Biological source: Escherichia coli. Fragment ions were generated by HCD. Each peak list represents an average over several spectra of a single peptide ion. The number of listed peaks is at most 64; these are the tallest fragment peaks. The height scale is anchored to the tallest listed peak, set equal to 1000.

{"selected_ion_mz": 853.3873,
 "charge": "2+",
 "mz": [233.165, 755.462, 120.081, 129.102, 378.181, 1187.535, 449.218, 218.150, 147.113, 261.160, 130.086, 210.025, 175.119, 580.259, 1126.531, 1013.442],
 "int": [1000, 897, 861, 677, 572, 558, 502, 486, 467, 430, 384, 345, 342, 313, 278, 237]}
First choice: FIEENHENIMAC(+57.02)AK
Chance of being right: 0.99
PTMs: carbamidomethylation on C12 | Chemical formula: C72H112N20O24S2 | Backbone bonds with an ion: 8 of 13 | Order not fixed by the main ion series: F1-I2, N5-N8
Fragment assignments: 120.081 imm(F) | 129.102 y1-H2O+ | 130.086 y1-NH3+ | 147.113 y1+ | 218.150 y2+ | 233.165 a2+ | 261.160 b2+ | 378.181 y3+ | 449.218 y4+ | 580.259 y5+ | 1013.442 b8+ | 1126.531 b9+ | 1187.535 y10+